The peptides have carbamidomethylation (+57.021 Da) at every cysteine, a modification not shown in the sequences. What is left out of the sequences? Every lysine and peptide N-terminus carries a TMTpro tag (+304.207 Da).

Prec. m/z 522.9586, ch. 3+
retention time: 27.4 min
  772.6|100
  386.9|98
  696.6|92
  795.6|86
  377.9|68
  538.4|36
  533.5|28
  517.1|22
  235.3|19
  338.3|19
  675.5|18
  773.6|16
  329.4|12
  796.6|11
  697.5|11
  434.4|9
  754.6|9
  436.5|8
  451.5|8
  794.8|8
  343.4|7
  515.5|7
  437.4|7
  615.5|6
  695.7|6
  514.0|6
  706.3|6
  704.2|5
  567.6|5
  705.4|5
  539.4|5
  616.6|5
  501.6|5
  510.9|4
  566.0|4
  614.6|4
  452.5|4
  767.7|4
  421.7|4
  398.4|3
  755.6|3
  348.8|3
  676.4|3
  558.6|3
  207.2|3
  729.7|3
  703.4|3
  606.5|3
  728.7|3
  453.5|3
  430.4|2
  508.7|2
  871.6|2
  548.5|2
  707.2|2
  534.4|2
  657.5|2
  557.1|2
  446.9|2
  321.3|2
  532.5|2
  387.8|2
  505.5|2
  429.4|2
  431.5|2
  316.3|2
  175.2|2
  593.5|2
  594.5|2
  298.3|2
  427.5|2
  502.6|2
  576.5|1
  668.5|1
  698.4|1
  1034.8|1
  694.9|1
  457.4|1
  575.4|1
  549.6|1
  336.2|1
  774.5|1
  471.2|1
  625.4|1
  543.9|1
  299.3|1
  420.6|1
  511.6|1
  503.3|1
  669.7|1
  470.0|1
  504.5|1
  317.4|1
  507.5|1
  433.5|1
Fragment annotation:
772.6	y6
386.9	y6^2
696.6	b3
795.6	b4
538.4	y4
533.5	b2
517.1	p-H2O^3
338.3	y2
675.5	y5
773.6	y6+i
329.4	y5-H2O^2
796.6	b4+i
697.5	b3+i
434.4	b1
754.6	y6-H2O
436.5	y7^2
615.5	b8^2
567.6	y9^2
539.4	y4+i
566.0	b7^2
676.4	y5+i
871.6	y7
534.4	b2+i
446.9	b5^2
Call: EVYVPHTVYR (confident)
Modified residues: only the fixed ones | Theoretical neutral mass: 1565.8527 Da | Mass error: +0.8 ppm | Bonds covered: 8 of 9 | Protein: Dedicator of cytokinesis protein 8 (DOCK8, Q8NF50) | Protein positions: 551-560 | Species: Homo sapiens | Order not shown by the fragments: Y9-R10

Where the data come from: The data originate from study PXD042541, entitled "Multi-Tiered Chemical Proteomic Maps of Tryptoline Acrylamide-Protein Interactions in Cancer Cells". Sample from Homo sapiens. Sample details: strain: Ramos; material: cells. The protein sample was treated with trypsin for digestion. The experiment used CID for fragmentation. Fragment masses are of low resolution, good to about 0.5 m/z.